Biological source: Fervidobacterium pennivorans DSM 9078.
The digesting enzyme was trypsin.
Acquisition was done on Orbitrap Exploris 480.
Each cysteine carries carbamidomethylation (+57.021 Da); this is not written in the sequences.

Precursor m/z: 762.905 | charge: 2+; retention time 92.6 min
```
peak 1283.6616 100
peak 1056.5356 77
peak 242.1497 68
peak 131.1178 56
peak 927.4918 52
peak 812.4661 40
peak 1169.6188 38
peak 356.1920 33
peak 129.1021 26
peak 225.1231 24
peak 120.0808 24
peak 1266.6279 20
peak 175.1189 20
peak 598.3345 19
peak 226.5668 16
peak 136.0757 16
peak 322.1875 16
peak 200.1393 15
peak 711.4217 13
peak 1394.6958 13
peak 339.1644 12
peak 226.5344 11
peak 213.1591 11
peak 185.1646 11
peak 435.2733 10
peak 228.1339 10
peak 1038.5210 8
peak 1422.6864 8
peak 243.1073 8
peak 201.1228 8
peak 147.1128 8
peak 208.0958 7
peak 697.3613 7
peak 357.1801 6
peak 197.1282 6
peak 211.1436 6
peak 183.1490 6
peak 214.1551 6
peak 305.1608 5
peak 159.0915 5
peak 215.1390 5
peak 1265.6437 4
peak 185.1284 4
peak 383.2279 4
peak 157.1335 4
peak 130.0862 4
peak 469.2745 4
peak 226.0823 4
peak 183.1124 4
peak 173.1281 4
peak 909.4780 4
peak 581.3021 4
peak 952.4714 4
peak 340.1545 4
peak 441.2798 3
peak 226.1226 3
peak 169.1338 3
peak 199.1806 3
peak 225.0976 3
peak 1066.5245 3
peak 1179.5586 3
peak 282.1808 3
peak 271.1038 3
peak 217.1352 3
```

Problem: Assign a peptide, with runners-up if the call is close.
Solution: {"LQNLEDTLYIFR": "confident, 99%"}

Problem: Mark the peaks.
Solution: 175.1189 (y1); 322.1875 (y2); 435.2733 (y3); 598.3345 (y4); 711.4217 (y5); 812.4661 (y6); 1056.5356 (y8); 1169.6188 (y9); 1283.6616 (y10); 242.1497 (b2); 356.1920 (b3); 469.2745 (b4); 305.1608 (y2-NH3); 1038.5210 (y8-H2O); 1265.6437 (y10-H2O); 1266.6279 (y10-NH3); 1394.6958 (y11-NH3); 697.3613 (y11-H2O++); 225.1231 (b2-NH3); 339.1644 (b3-NH3); 214.1551 (a2); 441.2798 (a4); 197.1282 (internal TL-H2O); 200.1393 (internal NL-CO); 215.1390 (internal TL); 228.1339 (internal NL); 243.1073 (internal QN); 120.0808 (F immonium); 136.0757 (Y immonium)

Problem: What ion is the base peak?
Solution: Assignment for m/z 1283.6616: y10, i.e. the last 10 residues (NLEDTLYIFR), charge 1+.